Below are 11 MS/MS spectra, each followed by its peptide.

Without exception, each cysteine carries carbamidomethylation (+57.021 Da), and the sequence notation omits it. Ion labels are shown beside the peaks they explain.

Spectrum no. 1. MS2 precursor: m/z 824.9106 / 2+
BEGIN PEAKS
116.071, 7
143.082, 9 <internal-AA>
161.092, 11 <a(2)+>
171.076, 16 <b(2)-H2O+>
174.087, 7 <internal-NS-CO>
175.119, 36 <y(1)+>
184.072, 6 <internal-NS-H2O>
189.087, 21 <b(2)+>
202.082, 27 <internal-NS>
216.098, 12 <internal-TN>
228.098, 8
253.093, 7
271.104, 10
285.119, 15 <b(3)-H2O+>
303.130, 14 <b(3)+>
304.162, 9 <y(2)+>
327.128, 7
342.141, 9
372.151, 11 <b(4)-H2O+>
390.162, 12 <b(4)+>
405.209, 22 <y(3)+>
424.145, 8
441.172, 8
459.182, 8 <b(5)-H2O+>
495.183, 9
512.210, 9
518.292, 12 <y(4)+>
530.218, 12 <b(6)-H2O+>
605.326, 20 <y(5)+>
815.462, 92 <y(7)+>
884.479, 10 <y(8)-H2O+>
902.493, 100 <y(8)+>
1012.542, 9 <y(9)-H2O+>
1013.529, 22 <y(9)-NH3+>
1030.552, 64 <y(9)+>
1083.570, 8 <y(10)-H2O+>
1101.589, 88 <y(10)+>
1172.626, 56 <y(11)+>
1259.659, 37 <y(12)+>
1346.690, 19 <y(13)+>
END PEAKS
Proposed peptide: STNSSAAQSPLSLTER (very strong, 99%)
Chemical formula: C66H113N21O28
Share of listed intensity explained: 91%
Stretches of unproven order: S1-T2, P10-L11

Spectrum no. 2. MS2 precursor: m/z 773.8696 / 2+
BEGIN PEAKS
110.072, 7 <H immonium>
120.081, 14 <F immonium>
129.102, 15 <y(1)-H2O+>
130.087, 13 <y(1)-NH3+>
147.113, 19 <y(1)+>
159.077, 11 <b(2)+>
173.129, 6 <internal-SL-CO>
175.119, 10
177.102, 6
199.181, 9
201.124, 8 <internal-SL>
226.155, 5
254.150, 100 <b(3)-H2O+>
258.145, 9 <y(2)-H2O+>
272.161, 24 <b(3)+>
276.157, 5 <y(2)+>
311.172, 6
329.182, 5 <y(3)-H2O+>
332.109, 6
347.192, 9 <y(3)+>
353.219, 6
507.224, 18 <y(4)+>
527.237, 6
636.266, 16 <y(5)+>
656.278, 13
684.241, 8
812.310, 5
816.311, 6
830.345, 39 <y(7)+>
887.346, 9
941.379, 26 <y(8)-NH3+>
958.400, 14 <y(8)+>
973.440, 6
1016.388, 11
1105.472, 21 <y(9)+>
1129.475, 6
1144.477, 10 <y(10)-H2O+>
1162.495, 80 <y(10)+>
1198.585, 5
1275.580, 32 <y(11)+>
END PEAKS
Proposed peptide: ASLLGFQGHECAEK (very strong, 99%)
Chemical formula: C66H103N19O22S
Share of listed intensity explained: 80%
Stretches of unproven order: A1-S2, G8-H9

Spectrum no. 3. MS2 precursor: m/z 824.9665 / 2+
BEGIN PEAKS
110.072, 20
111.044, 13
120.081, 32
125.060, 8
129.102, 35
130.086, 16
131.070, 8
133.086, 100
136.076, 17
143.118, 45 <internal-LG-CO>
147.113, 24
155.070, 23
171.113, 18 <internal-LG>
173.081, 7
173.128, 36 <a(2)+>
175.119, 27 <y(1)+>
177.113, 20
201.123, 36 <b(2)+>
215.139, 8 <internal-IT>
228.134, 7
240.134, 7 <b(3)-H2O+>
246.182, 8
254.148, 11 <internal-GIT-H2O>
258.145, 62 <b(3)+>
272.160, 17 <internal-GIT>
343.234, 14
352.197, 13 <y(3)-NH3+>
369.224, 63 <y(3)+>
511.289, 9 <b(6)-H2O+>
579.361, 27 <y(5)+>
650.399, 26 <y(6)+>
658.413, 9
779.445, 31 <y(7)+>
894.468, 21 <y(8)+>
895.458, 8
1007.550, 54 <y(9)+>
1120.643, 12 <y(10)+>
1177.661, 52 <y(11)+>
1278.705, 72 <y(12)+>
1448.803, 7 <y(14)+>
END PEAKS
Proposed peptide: SLGITGILDEAPIPPR (very strong, 99%)
Chemical formula: C74H125N19O23
Share of listed intensity explained: 64%
Stretches of unproven order: S1-L2, P12-I13

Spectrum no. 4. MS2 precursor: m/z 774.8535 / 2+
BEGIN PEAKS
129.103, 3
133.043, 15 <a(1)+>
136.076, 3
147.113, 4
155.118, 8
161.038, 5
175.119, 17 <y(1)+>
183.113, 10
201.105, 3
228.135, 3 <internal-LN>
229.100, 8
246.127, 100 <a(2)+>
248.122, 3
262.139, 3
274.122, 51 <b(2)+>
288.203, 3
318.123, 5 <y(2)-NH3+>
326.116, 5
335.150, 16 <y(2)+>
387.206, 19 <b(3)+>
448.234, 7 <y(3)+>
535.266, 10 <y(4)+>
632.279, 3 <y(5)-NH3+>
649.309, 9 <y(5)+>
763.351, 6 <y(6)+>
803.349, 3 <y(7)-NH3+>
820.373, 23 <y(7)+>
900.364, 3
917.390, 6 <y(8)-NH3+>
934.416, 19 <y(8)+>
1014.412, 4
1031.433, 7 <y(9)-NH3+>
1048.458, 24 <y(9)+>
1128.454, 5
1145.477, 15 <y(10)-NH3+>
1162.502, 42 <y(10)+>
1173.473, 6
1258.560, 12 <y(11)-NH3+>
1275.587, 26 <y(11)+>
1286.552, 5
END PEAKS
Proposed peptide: CLLNNNGNNSLCR (very strong, 99%)
Chemical formula: C59H101N23O22S2
Share of listed intensity explained: 85%
Stretches of unproven order: C1-L2

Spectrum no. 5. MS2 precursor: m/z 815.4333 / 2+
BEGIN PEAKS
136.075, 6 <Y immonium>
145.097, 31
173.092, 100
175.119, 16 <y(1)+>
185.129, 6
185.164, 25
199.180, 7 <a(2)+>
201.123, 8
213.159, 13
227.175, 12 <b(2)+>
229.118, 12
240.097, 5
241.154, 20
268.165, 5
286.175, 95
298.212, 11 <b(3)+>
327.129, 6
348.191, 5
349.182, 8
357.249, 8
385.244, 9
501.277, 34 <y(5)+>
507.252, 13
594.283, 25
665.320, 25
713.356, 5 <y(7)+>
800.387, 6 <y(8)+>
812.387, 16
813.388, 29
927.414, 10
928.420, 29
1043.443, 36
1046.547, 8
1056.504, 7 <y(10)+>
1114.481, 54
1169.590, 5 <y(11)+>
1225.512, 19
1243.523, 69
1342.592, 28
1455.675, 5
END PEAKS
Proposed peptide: ILAYIQQSPDPSAAR (strong, 90%)
Chemical formula: C72H116N20O23
Share of listed intensity explained: 13%
Stretches of unproven order: P9-D10, P11-A14

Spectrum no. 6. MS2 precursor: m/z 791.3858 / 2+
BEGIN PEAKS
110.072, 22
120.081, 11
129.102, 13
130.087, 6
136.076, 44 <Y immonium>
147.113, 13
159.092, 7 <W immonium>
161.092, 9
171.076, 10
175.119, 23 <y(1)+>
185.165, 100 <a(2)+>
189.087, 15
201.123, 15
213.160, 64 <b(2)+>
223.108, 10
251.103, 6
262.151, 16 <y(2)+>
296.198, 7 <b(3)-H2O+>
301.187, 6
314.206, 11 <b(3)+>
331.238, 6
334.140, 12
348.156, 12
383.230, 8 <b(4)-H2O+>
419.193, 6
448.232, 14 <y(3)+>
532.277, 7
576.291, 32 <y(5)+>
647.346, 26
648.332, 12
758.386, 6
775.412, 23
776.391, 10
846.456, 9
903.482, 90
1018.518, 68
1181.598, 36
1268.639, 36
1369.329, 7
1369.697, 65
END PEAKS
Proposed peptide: IVTSYDGAQAGAWSR (strong, 90%)
Chemical formula: C69H104N20O23
Share of listed intensity explained: 36%
Stretches of unproven order: I1-V2, S4-A10, G11-A12

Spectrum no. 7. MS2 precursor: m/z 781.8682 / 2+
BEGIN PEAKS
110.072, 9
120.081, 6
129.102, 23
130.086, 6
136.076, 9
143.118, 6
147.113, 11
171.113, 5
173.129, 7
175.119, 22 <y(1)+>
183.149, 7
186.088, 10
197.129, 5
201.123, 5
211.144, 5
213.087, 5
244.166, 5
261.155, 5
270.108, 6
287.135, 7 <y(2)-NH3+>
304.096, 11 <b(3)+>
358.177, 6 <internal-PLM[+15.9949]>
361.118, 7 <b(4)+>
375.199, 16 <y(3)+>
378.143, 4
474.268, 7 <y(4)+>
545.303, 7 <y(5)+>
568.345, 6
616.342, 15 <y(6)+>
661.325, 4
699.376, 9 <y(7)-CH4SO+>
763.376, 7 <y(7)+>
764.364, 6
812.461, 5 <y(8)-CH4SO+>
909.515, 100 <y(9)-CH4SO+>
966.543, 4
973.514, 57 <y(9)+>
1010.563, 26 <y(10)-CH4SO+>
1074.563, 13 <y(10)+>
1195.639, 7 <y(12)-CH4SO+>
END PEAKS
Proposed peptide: DGMGQTPLM[+15.9949]AAVAER (very strong, 99%)
Chemical formula: C63H107N19O23S2
Share of listed intensity explained: 67%
Stretches of unproven order: D1-M3, P7-L8, A13-E14

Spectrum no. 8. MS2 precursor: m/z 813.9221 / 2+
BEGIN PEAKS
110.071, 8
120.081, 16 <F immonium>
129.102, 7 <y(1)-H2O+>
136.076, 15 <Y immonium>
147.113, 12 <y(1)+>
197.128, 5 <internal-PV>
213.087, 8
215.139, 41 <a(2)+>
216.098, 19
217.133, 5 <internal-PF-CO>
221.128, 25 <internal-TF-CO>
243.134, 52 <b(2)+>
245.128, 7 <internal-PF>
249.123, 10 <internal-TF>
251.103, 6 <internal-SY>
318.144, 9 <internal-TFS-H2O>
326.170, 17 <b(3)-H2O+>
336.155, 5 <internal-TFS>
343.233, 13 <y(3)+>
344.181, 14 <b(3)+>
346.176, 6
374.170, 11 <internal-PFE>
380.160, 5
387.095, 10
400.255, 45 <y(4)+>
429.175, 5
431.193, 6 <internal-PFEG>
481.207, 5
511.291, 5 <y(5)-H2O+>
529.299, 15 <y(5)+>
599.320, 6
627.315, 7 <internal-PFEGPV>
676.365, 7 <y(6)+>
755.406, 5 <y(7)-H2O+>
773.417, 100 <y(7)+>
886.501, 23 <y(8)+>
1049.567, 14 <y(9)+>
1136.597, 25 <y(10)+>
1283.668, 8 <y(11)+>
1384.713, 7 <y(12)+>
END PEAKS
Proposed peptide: IETFSYLPFEGPVK (very strong, 99%)
Chemical formula: C79H115N15O22
Share of listed intensity explained: 88%
Stretches of unproven order: I1-E2, P12-V13

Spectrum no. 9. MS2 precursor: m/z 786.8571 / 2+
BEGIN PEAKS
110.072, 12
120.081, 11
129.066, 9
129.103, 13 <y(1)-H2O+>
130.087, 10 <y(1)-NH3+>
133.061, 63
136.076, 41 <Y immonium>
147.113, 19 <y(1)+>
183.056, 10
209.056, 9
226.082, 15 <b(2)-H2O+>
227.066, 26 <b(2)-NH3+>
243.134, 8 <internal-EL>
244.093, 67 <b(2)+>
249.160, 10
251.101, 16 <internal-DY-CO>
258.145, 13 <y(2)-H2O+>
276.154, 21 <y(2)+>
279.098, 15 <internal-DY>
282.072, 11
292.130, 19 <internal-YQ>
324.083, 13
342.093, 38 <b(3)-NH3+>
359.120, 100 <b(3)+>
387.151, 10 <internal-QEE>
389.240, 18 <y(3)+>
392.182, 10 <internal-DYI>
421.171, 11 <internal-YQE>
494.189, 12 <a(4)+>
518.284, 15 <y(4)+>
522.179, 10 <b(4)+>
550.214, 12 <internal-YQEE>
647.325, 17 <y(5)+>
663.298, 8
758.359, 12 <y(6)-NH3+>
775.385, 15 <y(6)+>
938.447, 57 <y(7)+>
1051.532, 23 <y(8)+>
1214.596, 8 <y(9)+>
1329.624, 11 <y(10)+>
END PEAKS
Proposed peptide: DQDYIYQEELEK (very strong, 99%)
Chemical formula: C69H101N15O27
Share of listed intensity explained: 81%
Stretches of unproven order: D1-Q2

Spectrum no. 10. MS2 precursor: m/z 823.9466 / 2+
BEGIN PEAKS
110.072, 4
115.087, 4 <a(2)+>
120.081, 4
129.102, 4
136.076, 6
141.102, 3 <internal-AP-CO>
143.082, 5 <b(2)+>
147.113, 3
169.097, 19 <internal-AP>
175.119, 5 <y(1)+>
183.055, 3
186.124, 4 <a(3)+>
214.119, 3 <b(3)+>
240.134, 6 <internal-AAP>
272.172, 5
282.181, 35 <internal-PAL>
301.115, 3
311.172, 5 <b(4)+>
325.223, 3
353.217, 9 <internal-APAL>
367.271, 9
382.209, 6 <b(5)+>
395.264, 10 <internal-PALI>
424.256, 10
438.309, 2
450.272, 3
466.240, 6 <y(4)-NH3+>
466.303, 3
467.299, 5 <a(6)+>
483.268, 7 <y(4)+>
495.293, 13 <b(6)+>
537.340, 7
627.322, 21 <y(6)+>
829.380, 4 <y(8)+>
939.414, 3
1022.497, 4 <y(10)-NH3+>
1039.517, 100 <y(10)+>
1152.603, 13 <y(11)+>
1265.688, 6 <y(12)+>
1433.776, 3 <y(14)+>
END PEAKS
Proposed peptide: AAAPALIPLSDGSPPNR (very strong, 99%)
Chemical formula: C72H119N21O23
Share of listed intensity explained: 81%
Stretches of unproven order: P8-L9, S10-D11, G12-S13, P14-N16

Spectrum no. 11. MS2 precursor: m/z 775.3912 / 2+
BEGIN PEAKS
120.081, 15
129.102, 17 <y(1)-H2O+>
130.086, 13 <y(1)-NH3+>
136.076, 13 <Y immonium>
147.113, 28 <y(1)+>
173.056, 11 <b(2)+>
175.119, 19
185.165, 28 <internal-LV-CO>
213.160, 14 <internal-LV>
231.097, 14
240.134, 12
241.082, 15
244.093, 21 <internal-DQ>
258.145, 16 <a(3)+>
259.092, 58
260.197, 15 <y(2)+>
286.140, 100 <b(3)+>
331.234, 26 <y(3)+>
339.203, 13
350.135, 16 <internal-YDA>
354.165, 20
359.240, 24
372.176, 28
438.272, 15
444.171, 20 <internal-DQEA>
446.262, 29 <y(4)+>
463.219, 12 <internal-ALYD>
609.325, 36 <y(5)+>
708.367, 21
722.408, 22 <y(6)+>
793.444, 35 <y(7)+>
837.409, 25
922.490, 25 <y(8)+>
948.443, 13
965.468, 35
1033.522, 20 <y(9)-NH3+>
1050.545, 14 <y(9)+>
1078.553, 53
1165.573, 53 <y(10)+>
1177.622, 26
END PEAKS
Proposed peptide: GDLVDQEALYDALK (very strong, 99%)
Chemical formula: C68H108N16O25
Share of listed intensity explained: 59%
Stretches of unproven order: G1-D2

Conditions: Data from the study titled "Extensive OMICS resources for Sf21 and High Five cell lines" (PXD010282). Species in the dataset: Spodoptera frugiperda and Trichoplusia ni. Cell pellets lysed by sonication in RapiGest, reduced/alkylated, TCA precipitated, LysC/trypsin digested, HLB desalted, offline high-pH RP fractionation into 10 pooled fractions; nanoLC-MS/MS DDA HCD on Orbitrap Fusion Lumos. The proteins underwent trypsin digestion. Note that fragments of known charge are reported as if singly charged.